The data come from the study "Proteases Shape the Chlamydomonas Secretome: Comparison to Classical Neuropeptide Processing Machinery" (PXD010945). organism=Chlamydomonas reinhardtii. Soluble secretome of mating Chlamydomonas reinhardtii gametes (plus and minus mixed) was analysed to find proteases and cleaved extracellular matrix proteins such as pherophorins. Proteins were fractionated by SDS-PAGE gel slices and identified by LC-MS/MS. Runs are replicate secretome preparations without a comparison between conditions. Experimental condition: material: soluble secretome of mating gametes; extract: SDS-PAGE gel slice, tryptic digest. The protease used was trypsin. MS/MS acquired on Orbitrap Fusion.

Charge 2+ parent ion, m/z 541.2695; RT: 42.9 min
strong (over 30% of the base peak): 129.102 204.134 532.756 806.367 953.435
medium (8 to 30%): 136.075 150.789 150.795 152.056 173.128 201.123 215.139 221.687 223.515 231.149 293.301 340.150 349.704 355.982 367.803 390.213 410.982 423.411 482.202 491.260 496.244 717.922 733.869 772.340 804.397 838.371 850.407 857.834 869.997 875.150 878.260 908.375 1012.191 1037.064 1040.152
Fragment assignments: 204.13: y2 +GK, 390.21: y3 +W, 491.26: y4 +T, 806.37: y7 +AED, 953.44: y8 +F, 129.10: y1-H2O, 532.76: p-NH3 2+
Sequence: KFAEDTWGK
Confidence in the match: 99%
Theoretical neutral mass: 1080.5240 Da; Precursor error: +0.4 ppm; Cleavages seen: 5 of 8; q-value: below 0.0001; Protein match: Calreticulin (Q9STD3); Neutral mass: 1080.524 Da; Residues whose order the peaks leave open: A3-D5, G8-K9